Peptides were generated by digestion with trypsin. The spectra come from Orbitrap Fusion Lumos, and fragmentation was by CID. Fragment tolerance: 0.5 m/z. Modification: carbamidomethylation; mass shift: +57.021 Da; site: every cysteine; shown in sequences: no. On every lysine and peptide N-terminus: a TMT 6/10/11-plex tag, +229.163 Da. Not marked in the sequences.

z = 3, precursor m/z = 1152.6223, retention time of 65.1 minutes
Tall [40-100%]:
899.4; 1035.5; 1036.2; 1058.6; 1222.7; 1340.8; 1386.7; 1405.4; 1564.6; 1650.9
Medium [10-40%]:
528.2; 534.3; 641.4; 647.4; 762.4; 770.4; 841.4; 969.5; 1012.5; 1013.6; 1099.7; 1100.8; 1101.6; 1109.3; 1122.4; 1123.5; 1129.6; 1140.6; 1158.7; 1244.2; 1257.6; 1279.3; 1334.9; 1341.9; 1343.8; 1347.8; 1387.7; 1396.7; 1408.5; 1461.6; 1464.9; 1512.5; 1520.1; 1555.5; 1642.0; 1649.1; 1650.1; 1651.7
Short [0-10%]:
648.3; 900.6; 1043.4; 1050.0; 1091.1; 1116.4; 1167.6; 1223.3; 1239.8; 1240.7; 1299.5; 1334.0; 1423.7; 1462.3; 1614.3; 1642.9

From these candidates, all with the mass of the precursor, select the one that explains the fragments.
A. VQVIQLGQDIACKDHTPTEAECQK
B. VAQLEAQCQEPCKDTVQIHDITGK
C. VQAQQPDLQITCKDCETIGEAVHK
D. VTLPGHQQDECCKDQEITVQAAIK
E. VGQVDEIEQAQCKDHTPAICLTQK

Choose B, VAQLEAQCQEPCKDTVQIHDITGK. Ion matches (b and y): 3 for A, 32 for B, 5 for C, 4 for D and 3 for E.

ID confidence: confident
Assignments:
534.3	y3
647.4	y4
762.4	y5
899.4	y6
1012.5	y7
1140.6	y8
1239.8	y9
1340.8	y10
1035.5	y14^2
1244.2	y17^2
1343.8	y19^2
1408.5	y20^2
1464.9	y21^2
1564.6	y23^2
1043.4	y23^3
528.2	b3
641.4	b4
770.4	b5
841.4	b6
969.5	b7
1129.6	b8
1257.6	b9
1386.7	b10
1058.6	b14^2
1109.3	b15^2
1158.7	b16^2
1222.7	b17^2
1279.3	b18^2
1347.8	b19^2
1405.4	b20^2
1461.6	b21^2
1512.5	b22^2
1091.1	y15-H2O^2
648.3	y4 13C
900.6	y6 13C
1013.6	y7 13C
1240.7	y9 13C
1341.9	y10 13C
1387.7	b10 13C